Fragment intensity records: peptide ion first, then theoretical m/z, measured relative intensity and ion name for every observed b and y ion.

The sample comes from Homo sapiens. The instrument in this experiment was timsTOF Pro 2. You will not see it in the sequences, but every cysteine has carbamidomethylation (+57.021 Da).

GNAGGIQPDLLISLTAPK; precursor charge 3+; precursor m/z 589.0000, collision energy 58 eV
[172.072,436] [b(2)],
[243.109,404] [b(3)],
[244.166,1000] [y(2)],
[300.130,391] [b(4)],
[315.203,212] [y(3)],
[357.152,359] [b(5)],
[416.250,365] [y(4)],
[470.236,372] [b(6)],
[529.334,397] [y(5)],
[584.353,731] [y(11)++],
[598.294,397] [b(7)],
[616.366,314] [y(6)],
[729.451,295] [y(7)],
[810.374,269] [b(9)],
[842.535,346] [y(8)],
[955.619,70] [y(9)],
[1036.542,212] [b(11)],
[1070.646,353] [y(10)]

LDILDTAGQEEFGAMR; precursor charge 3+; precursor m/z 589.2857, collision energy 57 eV
[229.118,561] [b(2)],
[306.159,714] [y(2)],
[342.202,898] [b(3)],
[377.197,816] [y(3)],
[420.189,929] [y(7)++],
[434.218,623] [y(4)],
[548.248,582] [y(10)++],
[570.313,990] [b(5)],
[581.286,1000] [y(5)],
[671.361,459] [b(6)],
[710.329,633] [y(6)],
[742.398,898] [b(7)],
[799.420,714] [b(8)],
[839.372,959] [y(7)],
[967.430,408] [y(8)],
[1024.452,459] [y(9)],
[1095.489,449] [y(10)],
[1196.536,265] [y(11)],
[1311.563,265] [y(12)]

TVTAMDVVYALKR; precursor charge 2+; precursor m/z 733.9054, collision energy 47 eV
[175.119,858] [y(1)],
[201.123,1000] [b(2)],
[302.171,66] [b(3)],
[303.214,107] [y(2)],
[373.208,59] [b(4)],
[416.298,69] [y(3)],
[487.335,85] [y(4)],
[504.249,125] [b(5)],
[650.398,136] [y(5)],
[749.467,85] [y(6)],
[848.535,59] [y(7)],
[963.562,48] [y(8)],
[1094.603,77] [y(9)],
[1165.640,65] [y(10)]

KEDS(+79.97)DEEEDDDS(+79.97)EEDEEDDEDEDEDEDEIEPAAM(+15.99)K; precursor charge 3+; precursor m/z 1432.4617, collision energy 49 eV
[147.113,381] [y(1)],
[294.148,212] [y(2)],
[365.185,455] [y(3)],
[373.172,212] [b(3)],
[533.275,1000] [y(5)],
[655.197,317] [b(5)],
[662.318,683] [y(6)],
[775.402,106] [y(7)],
[784.240,307] [b(6)],
[904.444,212] [y(8)],
[913.282,751] [b(7)],
[964.262,259] [b(15)++],
[1019.471,201] [y(9)],
[1042.325,265] [b(8)],
[1120.413,312] [y(19)++],
[1148.514,106] [y(10)],
[1157.352,339] [b(9)],
[1208.331,58] [b(19)++],
[1263.541,148] [y(11)],
[1272.379,132] [b(10)],
[1330.366,127] [b(21)++],
[1387.406,270] [b(11)],
[1392.583,148] [y(12)],
[1507.610,138] [y(13)],
[1636.653,296] [y(14)],
[1683.447,265] [b(13)],
[1696.470,212] [b(27)++],
[1751.680,190] [y(15)],
[1760.992,69] [b(28)++],
[1812.489,116] [b(14)],
[1880.723,111] [y(16)],
[1927.516,180] [b(15)],
[1995.750,217] [y(17)]

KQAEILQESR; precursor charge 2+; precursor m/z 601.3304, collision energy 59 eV
[175.119,97] [y(1)],
[257.161,135] [b(2)],
[262.151,331] [y(2)],
[328.198,175] [b(3)],
[391.194,316] [y(3)],
[457.241,126] [b(4)],
[519.252,445] [y(4)],
[570.325,68] [b(5)],
[632.336,488] [y(5)],
[683.409,67] [b(6)],
[745.420,477] [y(6)],
[811.467,90] [b(7)],
[874.463,258] [y(7)],
[945.500,941] [y(8)],
[1073.559,1000] [y(9)]

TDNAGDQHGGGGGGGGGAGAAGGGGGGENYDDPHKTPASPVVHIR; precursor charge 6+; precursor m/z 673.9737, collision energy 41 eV
[175.119,1000] [y(1)],
[217.082,200] [b(2)],
[288.203,285] [y(2)],
[331.125,278] [b(3)],
[402.162,298] [b(4)],
[420.168,207] [b(8)++],
[425.262,108] [y(3)],
[459.183,166] [b(5)],
[477.189,183] [b(10)++],
[524.330,119] [y(4)],
[591.232,315] [b(14)++],
[623.399,264] [y(5)],
[648.253,227] [b(16)++],
[720.452,31] [y(6)],
[776.312,115] [b(20)++],
[807.484,78] [y(7)],
[878.521,47] [y(8)],
[975.573,200] [y(9)],
[1067.414,31] [b(12)],
[1124.435,34] [b(13)],
[1204.716,217] [y(11)],
[1438.828,115] [y(13)]

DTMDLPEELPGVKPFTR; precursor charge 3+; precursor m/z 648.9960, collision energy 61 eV
[175.119,122] [y(1)],
[217.082,501] [b(2)],
[276.167,163] [y(2)],
[348.122,350] [b(3)],
[374.229,151] [y(6)++],
[423.235,187] [y(3)],
[451.266,194] [y(8)++],
[463.149,49] [b(4)],
[520.288,276] [y(4)],
[572.330,47] [y(10)++],
[576.233,174] [b(5)],
[636.851,198] [y(11)++],
[648.383,272] [y(5)],
[685.377,363] [y(12)++],
[747.451,129] [y(6)],
[804.473,232] [y(7)],
[901.525,1000] [y(8)],
[1014.609,194] [y(9)],
[1143.652,129] [y(10)],
[1272.695,51] [y(11)],
[1369.747,187] [y(12)]